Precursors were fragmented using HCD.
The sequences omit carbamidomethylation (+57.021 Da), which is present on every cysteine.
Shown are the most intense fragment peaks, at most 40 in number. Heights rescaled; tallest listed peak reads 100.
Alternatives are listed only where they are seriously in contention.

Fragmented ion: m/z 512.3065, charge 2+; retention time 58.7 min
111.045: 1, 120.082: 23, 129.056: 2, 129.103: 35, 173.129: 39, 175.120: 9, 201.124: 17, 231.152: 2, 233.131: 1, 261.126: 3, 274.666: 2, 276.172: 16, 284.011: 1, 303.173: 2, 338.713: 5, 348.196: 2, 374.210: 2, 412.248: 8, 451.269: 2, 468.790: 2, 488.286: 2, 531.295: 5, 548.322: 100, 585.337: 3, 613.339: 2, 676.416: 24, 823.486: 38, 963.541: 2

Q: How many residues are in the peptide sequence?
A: The peptide has 8 residues.

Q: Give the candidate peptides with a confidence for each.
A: SLFKPYIR
Probability: 0.99

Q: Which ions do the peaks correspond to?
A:
- y1, 175.120
- y3, 451.269
- y4, 548.322
- y4^2, 274.666
- y5, 676.416
- y5^2, 338.713
- y6, 823.486
- y6^2, 412.248
- y7^2, 468.790
- b2, 201.124
- b3, 348.196
- y4-17, 531.295
- a2, 173.129
- int. PY-28, 233.131
- int. PY, 261.126
- int. FK, 276.172
- int. PYI, 374.210
- imm. F, 120.082